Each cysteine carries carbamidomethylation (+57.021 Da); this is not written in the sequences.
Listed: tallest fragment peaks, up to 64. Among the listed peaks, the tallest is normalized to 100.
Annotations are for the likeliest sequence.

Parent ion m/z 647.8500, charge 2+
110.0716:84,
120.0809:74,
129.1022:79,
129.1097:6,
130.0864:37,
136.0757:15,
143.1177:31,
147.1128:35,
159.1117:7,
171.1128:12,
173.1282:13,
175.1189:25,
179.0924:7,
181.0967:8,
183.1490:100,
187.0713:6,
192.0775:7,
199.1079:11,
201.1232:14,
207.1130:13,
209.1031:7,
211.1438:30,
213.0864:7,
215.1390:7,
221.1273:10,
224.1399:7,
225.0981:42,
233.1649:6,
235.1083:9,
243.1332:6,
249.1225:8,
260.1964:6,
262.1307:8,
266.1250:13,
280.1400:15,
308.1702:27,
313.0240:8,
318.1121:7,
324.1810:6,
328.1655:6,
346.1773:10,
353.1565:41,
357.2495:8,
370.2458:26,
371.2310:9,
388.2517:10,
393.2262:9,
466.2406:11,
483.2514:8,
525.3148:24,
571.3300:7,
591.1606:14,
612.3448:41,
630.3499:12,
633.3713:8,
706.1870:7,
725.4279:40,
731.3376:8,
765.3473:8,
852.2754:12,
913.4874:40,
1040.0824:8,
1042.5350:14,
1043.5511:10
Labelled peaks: imm. H (110.07) | y(1)-H2O (129.10) | y(1)-NH3 (130.09) | y(1) (147.11) | y(2) (260.20) | int EGM (318.11) | int SHQ (353.16) | y(3)-H2O (370.25) | y(3)-NH3 (371.23) | y(3) (388.25) | int LSHQ (466.24) | y(4) (525.31) | y(5) (612.34) | y(6) (725.43) | y(8) (913.49) | y(9) (1042.54)
Assignment: [Acetyl]-PIEGMLSHQLK [good]
Molecular formula: C57H95N15O17S | Theoretical neutral mass: 1293.6751 Da | Precursor mass error: +8.0 ppm | Share of listed intensity explained: 42% | Cleavages seen: 8 of 10 | From protein: Proliferation-associated protein 2G4 (PA2G4, Q9UQ80) | Position in protein: 181-191 | Taxon: Homo sapiens | Order not fixed by the main ion series: P1-I2, G4-M5

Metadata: Sample organism: Homo sapiens. Fragmentation was done with HCD.